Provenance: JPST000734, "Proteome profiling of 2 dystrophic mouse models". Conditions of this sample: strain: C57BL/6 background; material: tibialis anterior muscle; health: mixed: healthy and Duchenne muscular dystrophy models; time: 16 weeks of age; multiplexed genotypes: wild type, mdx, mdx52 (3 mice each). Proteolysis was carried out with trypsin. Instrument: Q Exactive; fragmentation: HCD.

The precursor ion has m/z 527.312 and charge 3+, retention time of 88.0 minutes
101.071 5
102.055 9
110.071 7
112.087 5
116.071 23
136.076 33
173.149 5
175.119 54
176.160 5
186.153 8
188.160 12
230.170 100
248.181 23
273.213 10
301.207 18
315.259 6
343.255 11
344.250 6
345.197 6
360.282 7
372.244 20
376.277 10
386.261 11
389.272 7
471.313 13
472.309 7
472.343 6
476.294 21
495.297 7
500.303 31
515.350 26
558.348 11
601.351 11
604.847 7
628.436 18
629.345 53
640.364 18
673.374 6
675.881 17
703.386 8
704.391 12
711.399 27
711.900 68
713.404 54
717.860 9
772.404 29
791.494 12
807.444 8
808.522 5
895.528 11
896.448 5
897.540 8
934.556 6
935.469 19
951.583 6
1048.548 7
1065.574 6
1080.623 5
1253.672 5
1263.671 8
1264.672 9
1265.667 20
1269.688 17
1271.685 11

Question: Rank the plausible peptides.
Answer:
1. [+229.1629]-AAQEE[+14.0157]YIK[+229.1629]R	90%

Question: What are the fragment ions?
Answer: 175.119 -> y1, 808.522 -> y4, 951.583 -> y5, 476.294 -> y5^2, 1080.623 -> y6, 604.847 -> y7^2, 640.364 -> y8^2, 301.207 -> b1, 372.244 -> b2, 500.303 -> b3, 629.345 -> b4, 772.404 -> b5, 935.469 -> b6, 1048.548 -> b7, 515.350 -> y2-NH3, 628.436 -> y3-NH3, 791.494 -> y4-NH3, 934.556 -> y5-NH3, 273.213 -> a1, 344.250 -> a2, 472.309 -> a3, 601.351 -> a4, 101.071 -> immonium Q, 102.055 -> immonium E, 112.087 -> immonium R-NH3, 136.076 -> immonium Y, 230.170 -> tag ion

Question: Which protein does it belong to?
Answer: Fructose-bisphosphate aldolase A (Aldoa, P05064), residues 323 to 331; number of other genes with the same peptide: 1.